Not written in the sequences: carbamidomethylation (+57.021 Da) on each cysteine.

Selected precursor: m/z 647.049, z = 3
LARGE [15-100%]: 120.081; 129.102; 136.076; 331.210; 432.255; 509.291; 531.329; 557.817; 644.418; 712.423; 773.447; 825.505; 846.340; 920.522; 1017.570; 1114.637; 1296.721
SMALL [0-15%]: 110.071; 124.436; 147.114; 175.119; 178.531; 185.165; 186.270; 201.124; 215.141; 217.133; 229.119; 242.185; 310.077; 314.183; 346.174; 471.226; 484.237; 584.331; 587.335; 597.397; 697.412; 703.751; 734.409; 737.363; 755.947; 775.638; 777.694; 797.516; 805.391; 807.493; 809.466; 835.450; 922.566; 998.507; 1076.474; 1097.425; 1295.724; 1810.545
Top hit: LKELIDLPPFEIVTGVR, probability 0.98
PTMs: none
Monoisotopic mass: 1938.1190 Da
Matched intensity: 70%
Bond coverage: 12 of 16
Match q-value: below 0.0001
Source protein: C->U-editing enzyme APOBEC-2 (Apobec2, Q9WV35)
Location: 30-46
Species: Mus musculus
Observed mass: 1938.125 Da
Residues whose order the peaks leave open: L1-K2, E3-I5, G15-V16
Fragment assignments:
m/z 557.82: y10²⁺
m/z 1017.57: y9
m/z 531.33: y5
m/z 773.45: y7
m/z 432.26: y4
m/z 825.51: b7
m/z 644.42: y6
m/z 120.08: immonium F
m/z 920.52: y8
m/z 712.42: b6
m/z 331.21: y3
m/z 1114.64: y10
m/z 1296.72: b11 iso1
m/z 509.29: y9²⁺
m/z 201.12: internal VT
m/z 1295.72: b11
m/z 597.40: b5
m/z 471.23: internal PPFE
m/z 175.12: y1
m/z 797.52: a7
m/z 807.49: b7-H2O
m/z 314.18: y3-NH3
m/z 922.57: b8
m/z 229.12: internal ID
m/z 242.19: b2

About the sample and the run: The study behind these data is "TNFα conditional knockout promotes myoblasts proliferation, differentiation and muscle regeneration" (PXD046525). Species of origin: Mus musculus. Experimental condition: material: primary myoblasts; genotype: floxed control (Tnf flox); time: 2 days differentiation; extract: nuclear protein fraction. Cleaved with trypsin. Instrument used: Orbitrap Exploris 480. Fragmentation used: HCD.